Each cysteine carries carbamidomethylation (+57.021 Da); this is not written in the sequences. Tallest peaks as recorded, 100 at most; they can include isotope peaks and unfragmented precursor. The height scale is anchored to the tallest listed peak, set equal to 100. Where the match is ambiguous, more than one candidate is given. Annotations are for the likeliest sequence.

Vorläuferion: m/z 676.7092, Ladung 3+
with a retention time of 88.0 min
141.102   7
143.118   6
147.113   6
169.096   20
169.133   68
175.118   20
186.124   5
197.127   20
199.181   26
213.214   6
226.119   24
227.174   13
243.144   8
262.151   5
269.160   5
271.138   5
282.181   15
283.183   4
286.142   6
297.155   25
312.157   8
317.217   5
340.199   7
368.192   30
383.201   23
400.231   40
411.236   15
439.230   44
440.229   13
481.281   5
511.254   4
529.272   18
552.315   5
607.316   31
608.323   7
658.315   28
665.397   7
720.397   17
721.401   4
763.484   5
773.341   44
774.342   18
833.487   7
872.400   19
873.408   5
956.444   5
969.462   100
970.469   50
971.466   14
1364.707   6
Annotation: y1 +R (175.118) | y3 +PQ (400.231) | y4 +E (529.272) | y5 +E (658.315) | y6 +D (773.341) | y8 +PV (969.462) | b2 +LL (227.174) | b8 (665.397) | b10 +PA (833.487) | y3-NH3 (383.201) | a2 (199.181) | int PA-CO (141.102) | int PA (169.096) | int PV-CO (169.133) | int PV (197.127) | int PQ (226.119) | int AGAA (271.138) | int LPA (282.181) | int PAGA (297.155) | int PVD (312.157) | int PAGAA (368.192) | int PAGAAA (439.230) | int LPA 13C (283.183) | int PAGAAA 13C (440.229) | y6 13C (774.342) | y8 13C (970.469) | y8 13C2 (971.466)
Peptide: LLPAGAAAPALLPVDEEPQR, high, 99%
Molecular formula: C91H150N24O28; Monoisotopic mass: 2027.1051 Da; Precursor mass error: +0.3 ppm; Bonds covered: 9 of 19; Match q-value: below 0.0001; Observed mass: 2027.106 Da

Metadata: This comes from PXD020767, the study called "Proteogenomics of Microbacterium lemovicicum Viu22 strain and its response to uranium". The sample was prepared from Microbacterium sp. LEw-1055. Conditions of this sample: strain: Viu22. The digestion used trypsin. Acquired on Q Exactive HF.